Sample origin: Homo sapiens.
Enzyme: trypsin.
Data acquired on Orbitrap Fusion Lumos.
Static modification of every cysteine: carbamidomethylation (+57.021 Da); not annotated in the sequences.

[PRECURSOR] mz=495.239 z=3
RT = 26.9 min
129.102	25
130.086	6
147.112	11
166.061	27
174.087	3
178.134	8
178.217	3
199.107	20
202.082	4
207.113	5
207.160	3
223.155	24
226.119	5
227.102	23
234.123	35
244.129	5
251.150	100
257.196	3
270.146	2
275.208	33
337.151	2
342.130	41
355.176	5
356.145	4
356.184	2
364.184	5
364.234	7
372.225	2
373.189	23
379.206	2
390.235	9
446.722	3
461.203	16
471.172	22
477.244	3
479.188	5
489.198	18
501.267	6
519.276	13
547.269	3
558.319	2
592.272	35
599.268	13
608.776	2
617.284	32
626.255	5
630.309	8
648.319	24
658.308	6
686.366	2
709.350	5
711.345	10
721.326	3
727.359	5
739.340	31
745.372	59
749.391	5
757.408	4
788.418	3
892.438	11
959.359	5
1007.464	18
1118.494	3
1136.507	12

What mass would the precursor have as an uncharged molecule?
1482.695 Da [(m/z − 1.00728) × 3].

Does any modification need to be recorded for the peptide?
No, none.

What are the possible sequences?
LHPEDFPEEDKK, firm

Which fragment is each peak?
251.150 b2, 745.372 y6, 342.130 int. PED, 592.272 b5, 275.208 y2, 617.284 y10^2+, 739.340 b6, 129.102 y1-H2O, 648.319 y5, 223.155 a2, 227.102 int. PE, 373.189 y6^2+, 471.172 int. PEED, 199.107 int. PE-CO, 489.198 int. PEDF, 1007.464 y8, 519.276 y4, 599.268 int. PEEDK, 1136.507 y9, 147.112 y1, 892.438 y7, 711.345 a6, 390.235 y3, 630.309 y5-H2O, 130.086 y1-NH3, 501.267 y4-H2O, 727.359 y6-H2O, 479.188 int. HPED, 364.184 y6-H2O^2+, 244.129 int. DK, 356.145 int. PEE, 257.196 y2-H2O, 721.326 b6-H2O, 1118.494 y9-H2O, 446.722 y7^2+, 477.244 b4, 372.225 y3-H2O, 608.776 y10-NH3^2+

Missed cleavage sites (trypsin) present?
missed=1; after K11.

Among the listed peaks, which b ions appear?
b2, b4, b5 and b6.